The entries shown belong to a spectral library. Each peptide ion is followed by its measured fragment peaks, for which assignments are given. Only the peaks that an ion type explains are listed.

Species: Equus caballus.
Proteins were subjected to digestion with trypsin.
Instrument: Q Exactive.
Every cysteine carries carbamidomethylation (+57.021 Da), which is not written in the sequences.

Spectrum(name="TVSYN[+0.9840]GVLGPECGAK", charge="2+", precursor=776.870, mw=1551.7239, mzs=[173.128,718.317,201.123,831.401,223.107,1102.516,136.076,661.297,435.202,270.144,288.155,987.488,129.102,272.124,1352.608,930.468,227.102,1265.574,147.112,155.081,289.096,251.102], intensities=[100.00,54.83,34.84,30.54,26.46,25.73,22.30,21.74,15.14,14.71,14.33,13.53,11.57,10.93,7.90,6.21,4.82,4.56,3.11,3.05,3.02,2.98], assignment=["a2","y7","b2","y8","int SY-CO","y11","immonium Y","y6","y4","b3-H2O","b3","y10","y1-H2O","int N[+0.9840]GV","y13","y9","int PE","y12","y1","int GP","int CGA","int SY"])
Match confidence: secure, 99%

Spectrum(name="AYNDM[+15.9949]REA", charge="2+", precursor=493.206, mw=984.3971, mzs=[136.076,207.113,687.305,458.235,751.305,522.235,573.262,235.108,637.261,850.366,375.198], intensities=[100.00,49.32,23.91,18.51,10.69,7.78,6.74,5.25,4.90,2.15,2.02], assignment=["immonium Y","a2","y6-CH4SO","y4-CH4SO","y6","y4","y5-CH4SO","b2","y5","y7-CH4SO","y3"])
Match confidence: secure, 99%

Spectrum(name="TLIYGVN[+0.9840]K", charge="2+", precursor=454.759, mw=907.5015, mzs=[187.144,136.076,129.102,147.113,262.139,215.139,581.293,418.229,694.376,130.086,334.176,249.160,435.187,277.155,221.092,244.129,361.207,807.454,157.097,320.160], intensities=[100.00,47.68,28.88,24.96,24.54,22.63,19.13,18.69,16.32,13.66,11.00,8.78,6.36,6.30,5.27,4.14,3.60,3.25,2.92,1.55], assignment=["a2","immonium Y","y1-H2O","y1","y2","b2","y5","y4","y6","y1-NH3","int IYG","int IY-CO","int YGVN[+0.9840]","int IY","int YG","y2-H2O","y3","y7","int GV","int YGV"])
Match confidence: secure, 99%